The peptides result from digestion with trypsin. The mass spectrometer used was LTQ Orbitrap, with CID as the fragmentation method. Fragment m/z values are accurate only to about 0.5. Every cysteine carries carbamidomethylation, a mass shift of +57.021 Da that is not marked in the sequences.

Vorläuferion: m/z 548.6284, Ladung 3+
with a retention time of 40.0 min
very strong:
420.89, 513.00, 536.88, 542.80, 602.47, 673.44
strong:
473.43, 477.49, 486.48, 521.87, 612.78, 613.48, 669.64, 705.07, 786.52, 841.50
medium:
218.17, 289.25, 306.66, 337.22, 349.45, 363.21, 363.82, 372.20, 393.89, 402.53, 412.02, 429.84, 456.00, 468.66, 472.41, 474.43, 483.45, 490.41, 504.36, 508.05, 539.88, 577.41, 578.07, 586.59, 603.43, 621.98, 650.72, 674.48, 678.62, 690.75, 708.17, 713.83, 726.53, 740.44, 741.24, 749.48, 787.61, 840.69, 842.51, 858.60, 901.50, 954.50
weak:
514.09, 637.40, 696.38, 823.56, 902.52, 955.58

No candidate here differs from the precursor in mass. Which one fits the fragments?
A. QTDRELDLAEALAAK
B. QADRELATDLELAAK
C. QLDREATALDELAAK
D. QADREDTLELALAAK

Option A.

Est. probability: 0.99
Identified fragments: 420.89 b7-H2O²⁺ | 542.80 prec-H2O³⁺ | 602.47 y6 | 513.00 b9-H2O²⁺ | 673.44 y7 | 477.49 b8-H2O²⁺ | 705.07 b13-H2O²⁺ | 786.52 y8 | 473.43 y5 | 486.48 b8²⁺ | 521.87 b9²⁺ | 740.44 b14-H2O²⁺ | 708.17 y13²⁺ | 577.41 b10-H2O²⁺ | 603.43 y6 isotope | 954.50 b8-NH3 | 901.50 y9 | 586.59 b10²⁺ | 429.84 b7²⁺ | 289.25 y3 | 674.48 y7 isotope | 678.62 b12²⁺ | 472.41 y13³⁺ | 749.48 b14²⁺ or y14-H2O²⁺ | 372.20 b6²⁺ | 337.22 y7²⁺ | 621.98 b11²⁺ | 393.89 y8²⁺ | 474.43 y5 isotope | 218.17 y2 | 508.05 y10²⁺ | 713.83 b13²⁺ | 787.61 y8 isotope | 955.58 b8-NH3 isotope | 902.52 y9 isotope